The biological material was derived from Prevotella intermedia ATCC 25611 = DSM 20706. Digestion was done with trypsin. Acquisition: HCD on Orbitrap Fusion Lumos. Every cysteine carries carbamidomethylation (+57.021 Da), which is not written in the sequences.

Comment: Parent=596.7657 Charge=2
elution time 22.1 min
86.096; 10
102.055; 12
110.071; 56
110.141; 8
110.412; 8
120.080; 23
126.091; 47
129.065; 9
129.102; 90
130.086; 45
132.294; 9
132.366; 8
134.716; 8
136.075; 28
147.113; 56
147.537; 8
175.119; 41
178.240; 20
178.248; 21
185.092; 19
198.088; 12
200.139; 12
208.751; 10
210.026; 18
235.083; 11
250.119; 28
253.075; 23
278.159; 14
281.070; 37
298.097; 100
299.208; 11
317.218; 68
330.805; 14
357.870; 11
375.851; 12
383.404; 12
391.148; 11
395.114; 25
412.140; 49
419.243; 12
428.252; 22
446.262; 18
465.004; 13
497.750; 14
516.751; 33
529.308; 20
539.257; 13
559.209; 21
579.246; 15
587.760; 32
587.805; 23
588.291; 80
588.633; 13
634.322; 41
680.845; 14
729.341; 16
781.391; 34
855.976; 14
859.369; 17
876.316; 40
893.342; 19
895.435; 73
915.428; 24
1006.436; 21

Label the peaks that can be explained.
b2+ = 298.097 | y1-H2O+ = 129.102 | y7+ = 895.435 | y2+ = 317.218 | y1+ = 147.113 | imm(H) = 110.071 | b3+ = 412.140 | imm(K(ac)-NH3) = 126.091 | y1-NH3+ = 130.086 | y5+ = 634.322 | b7+ = 876.316 | y6+ = 781.391 | y8++ = 516.751 | p-H2O++ = 587.760 | b3-NH3+ = 395.114 | imm(F) = 120.080 | y3-H2O+ = 428.252 | b4+ = 559.209 | y3+ = 446.262 | imm(E) = 102.055 | y2-H2O+ = 299.208

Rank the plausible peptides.
CHNFGMEK[+42.0106]K
Chance of being right: 0.90

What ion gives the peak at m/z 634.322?
The peak at m/z 634.322 is the ion y5+, which here means the last 5 residues (GMEKK), charge 1+.

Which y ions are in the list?
y1, y2, y3, y5, y6, y7 and y8.